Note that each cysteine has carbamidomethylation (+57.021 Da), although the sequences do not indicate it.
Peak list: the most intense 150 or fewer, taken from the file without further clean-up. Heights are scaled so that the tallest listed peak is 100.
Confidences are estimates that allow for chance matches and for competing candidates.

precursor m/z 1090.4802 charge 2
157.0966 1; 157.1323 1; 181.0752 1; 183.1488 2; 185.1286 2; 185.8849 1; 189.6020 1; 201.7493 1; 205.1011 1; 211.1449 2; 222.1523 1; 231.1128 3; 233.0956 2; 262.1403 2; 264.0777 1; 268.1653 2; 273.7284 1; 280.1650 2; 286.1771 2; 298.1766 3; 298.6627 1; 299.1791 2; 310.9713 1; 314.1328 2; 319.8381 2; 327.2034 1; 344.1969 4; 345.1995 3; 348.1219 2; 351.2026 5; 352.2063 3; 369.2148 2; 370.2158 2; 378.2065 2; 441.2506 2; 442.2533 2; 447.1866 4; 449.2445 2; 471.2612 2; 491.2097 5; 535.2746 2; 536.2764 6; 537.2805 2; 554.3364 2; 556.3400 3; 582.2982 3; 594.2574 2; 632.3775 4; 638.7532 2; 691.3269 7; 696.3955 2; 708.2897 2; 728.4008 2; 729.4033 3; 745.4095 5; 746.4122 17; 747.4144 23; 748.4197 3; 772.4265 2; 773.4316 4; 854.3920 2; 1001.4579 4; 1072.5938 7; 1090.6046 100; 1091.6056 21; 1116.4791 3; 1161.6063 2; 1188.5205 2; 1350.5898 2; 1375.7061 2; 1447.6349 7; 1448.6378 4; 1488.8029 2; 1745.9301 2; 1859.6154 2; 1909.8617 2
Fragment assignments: 262.1403 is y2 +DK | 491.2097 is y4 +ND | 691.3269 is y6 +SI | 854.3920 is y7 +Y | 1001.4579 is y8 +F | 1116.4791 is y9 +D | 594.2574 is y10++ +A | 1350.5898 is y11 +Y | 1447.6349 is y12 +P | 185.1286 is b2 +AL | 286.1771 is b3 +T | 268.1653 is b3-H2O | 157.1323 is a2 | 348.1219 is int TMD | 447.1866 is int PYAD | 1448.6378 is y12 13C
Peptide candidates: {"ALTMDSNPYADFYSINDDK": "very high, 99%"}
Chemical formula: C95H138N22O35S
Monoisotopic mass: 2178.9416 Da
Matched intensity: 15%
Bond coverage: 11 of 18
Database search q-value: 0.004
Observed mass: 2178.946 Da
Specificity: one end was not made by the enzyme

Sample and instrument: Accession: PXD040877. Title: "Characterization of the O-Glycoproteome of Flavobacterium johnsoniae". Organism: Flavobacterium johnsoniae UW101. Conditions of this sample: strain: UW101; extract: SDS-PAGE gel bands, trypsin digest. Proteins were proteolysed with trypsin. The mass spectrometer was Orbitrap Fusion Lumos.